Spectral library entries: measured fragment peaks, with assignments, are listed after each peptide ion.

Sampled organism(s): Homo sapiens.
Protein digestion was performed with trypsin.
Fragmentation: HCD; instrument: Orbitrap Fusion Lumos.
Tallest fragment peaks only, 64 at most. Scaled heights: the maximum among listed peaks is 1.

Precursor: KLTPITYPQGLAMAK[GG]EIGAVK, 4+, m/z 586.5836
1. [178.20:0.15]
2. [178.22:1.00]
3. [190.56:0.11]
4. [196.84:0.10]
5. [201.40:0.11]
6. [226.12:0.20] = internal PQ
7. [246.18:0.11] = y2
8. [283.14:0.09] = internal PQG
9. [308.67:0.13]
10. [312.19:0.11] = internal LTP
11. [343.23:0.17] = b3
12. [374.24:0.20] = y4
13. [440.29:0.13] = b4
14. [453.24:0.12]
15. [487.33:0.13] = y5
16. [490.61:0.19]
17. [598.31:0.13] = internal PQGLAM
18. [616.36:0.20] = y6
19. [636.41:0.57] = b6-H2O
20. [654.42:0.44] = b6
21. [686.36:0.12]
22. [706.89:0.21] = y13-NH3++
23. [746.90:0.13]
24. [752.91:0.17]
25. [763.92:0.83] = y14++
26. [817.48:0.35] = b7
27. [858.52:0.20] = y7
28. [929.54:0.30] = y8
29. [1060.58:0.21] = y9
30. [1131.62:0.22] = y10
31. [1301.72:0.33] = y12
32. [1424.62:0.12]
Confidence: 0.99